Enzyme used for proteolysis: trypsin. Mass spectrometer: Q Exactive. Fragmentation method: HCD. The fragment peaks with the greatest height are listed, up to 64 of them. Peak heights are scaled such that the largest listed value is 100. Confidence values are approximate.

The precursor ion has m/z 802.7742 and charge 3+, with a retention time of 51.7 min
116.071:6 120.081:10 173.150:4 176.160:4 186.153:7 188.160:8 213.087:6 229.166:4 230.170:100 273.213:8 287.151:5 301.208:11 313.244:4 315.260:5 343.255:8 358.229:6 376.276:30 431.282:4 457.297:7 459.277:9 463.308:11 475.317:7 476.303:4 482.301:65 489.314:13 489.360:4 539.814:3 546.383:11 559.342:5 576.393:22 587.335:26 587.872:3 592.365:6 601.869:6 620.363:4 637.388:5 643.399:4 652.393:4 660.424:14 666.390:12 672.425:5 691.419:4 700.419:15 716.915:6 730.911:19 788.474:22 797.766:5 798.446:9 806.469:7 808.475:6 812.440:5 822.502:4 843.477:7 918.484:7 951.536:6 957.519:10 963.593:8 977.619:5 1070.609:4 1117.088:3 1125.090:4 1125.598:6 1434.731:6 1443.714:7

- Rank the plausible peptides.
    [+229.1629]-AGTQIE[+14.0157]NIEEDFRNGLK[+229.1629], probability 90%

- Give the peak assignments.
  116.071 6 ?
120.081 10 imm F
173.150 4 ?
176.160 4 ?
186.153 7 ?
188.160 8 ?
213.087 6 ?
229.166 4 ?
230.170 100 whole tag
273.213 8 a1
287.151 5 ?
301.208 11 b1
313.244 4 ?
315.260 5 ?
343.255 8 ?
358.229 6 b2
376.276 30 y1
431.282 4 a3
457.297 7 ?
459.277 9 b3
463.308 11 ?
475.317 7 ?
476.303 4 ?
482.301 65 y6²⁺
489.314 13 ?
489.360 4 y2
539.814 3 y7²⁺
546.383 11 y3
559.342 5 a4
576.393 22 ?
587.335 26 b4
587.872 3 ?
592.365 6 ?
601.869 6 ?
620.363 4 ?
637.388 5 ?
643.399 4 y4-NH3
652.393 4 ?
660.424 14 y4
666.390 12 ?
672.425 5 a5
691.419 4 ?
700.419 15 b5
716.915 6 ?
730.911 19 ?
788.474 22 ?
797.766 5 ?
798.446 9 ?
806.469 7 ?
808.475 6 ?
812.440 5 ?
822.502 4 ?
843.477 7 b6
918.484 7 ?
951.536 6 ?
957.519 10 b7
963.593 8 y6
977.619 5 ?
1070.609 4 b8
1117.088 3 ?
1125.090 4 ?
1125.598 6 ?
1434.731 6 ?
1443.714 7 b11